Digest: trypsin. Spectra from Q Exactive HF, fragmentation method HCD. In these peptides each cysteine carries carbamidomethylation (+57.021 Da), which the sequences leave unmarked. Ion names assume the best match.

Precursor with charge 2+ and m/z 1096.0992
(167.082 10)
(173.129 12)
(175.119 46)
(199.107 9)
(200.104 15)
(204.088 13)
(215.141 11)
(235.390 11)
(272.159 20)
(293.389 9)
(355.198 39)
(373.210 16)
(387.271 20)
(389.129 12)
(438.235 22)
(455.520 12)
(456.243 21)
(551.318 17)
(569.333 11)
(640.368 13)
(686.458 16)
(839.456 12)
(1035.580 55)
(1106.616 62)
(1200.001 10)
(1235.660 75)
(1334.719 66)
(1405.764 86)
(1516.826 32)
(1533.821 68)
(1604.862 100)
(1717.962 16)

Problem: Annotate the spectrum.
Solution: [(175.119, "y1+ +R"), (387.271, "y3+ +LV"), (686.458, "y6+ +VTV"), (1035.580, "y9+ +GYE"), (1106.616, "y10+ +A"), (1235.660, "y11+ +E"), (1334.719, "y12+ +V"), (1405.764, "y13+ +A"), (1533.821, "y14+ +Q"), (1604.862, "y15+ +A"), (1717.962, "y16+ +L"), (272.159, "b3+ +TGL"), (373.210, "b4+ +T"), (355.198, "b4-H2O+"), (456.243, "b5-H2O+"), (569.333, "b6-H2O+"), (640.368, "b7-H2O+"), (839.456, "b9-H2O+"), (200.104, "AQ internal")]

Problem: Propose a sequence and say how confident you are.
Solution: TGLTTLAQAVEAGYEVTVLVR (secure)